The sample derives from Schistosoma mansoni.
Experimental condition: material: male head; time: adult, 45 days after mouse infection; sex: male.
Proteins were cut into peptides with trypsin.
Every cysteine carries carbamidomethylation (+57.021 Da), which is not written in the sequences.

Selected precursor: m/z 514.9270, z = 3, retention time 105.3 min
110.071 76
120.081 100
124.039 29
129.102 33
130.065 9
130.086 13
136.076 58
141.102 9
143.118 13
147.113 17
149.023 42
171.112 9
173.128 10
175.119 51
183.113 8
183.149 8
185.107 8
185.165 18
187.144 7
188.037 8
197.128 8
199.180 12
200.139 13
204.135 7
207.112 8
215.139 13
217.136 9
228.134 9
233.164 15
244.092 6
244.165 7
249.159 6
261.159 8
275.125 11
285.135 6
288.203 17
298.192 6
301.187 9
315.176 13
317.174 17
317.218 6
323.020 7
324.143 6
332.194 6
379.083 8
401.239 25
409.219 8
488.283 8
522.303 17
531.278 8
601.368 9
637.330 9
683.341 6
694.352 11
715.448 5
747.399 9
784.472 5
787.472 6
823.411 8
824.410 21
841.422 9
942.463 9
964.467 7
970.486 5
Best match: FHFNHLSSGDLLR, possible
Measured neutral mass: 1541.759 Da
What each peak is: imm. F = 120.081, imm. H = 110.071, y1+ = 175.119, y2+ = 288.203, y7+ = 747.399, b2+ = 285.135
Probably mixed in: GM[+15.9949]WDLSFR, 2+, precursor 514.24. Ions: y3+ = 409.219, y4+ = 522.303, y5+ = 637.330, y6+ = 823.411